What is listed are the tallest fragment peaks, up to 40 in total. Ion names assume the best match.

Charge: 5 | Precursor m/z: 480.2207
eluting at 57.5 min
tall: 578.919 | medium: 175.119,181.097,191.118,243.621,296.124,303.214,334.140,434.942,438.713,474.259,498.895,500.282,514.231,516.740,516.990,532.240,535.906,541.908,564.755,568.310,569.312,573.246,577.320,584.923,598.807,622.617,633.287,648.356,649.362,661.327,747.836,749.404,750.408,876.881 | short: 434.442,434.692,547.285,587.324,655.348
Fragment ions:
| m/z | ion |
|---|---|
| 175.119 | y1 +R |
| 303.214 | y2 +K |
| 547.285 | y4 +DE |
| 661.327 | y5 +N |
| 438.713 | y7++ +SQ |
| 564.755 | y9++ +HD |
| 633.287 | y10++ +H |
| 747.836 | y12++ +TQ |
| 498.895 | y12+++ |
| 541.908 | y13+++ +E |
| 876.881 | y14++ +E |
| 584.923 | y14+++ |
| 622.617 | y15+++ +I |
| 334.140 | b3 +FAD |
| 532.240 | b5 +PT |
| 514.231 | b5-H2O |
| 191.118 | a2 |
Putative peptide: FADPTIEETQHHDSQNDEKR, almost certain
Molecular formula: C99H149N31O39; Calculated mass: 2396.0629 Da; Error: +1.8 ppm; Bonds covered: 12 of 19; Species: Drosophila melanogaster; Order not fixed by the main ion series: F1-D3, P4-T5, T9-Q10, H12-D13, S14-Q15, D17-E18

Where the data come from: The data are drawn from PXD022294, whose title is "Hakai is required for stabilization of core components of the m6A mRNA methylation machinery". The sample comes from Drosophila melanogaster. Conditions of this sample: strain: S2R+; material: cells; genotype: control knockdown (lacZ dsRNA). The protein sample was treated with trypsin for digestion. Mass spectrometer: Q Exactive Plus. Fragmentation method: HCD.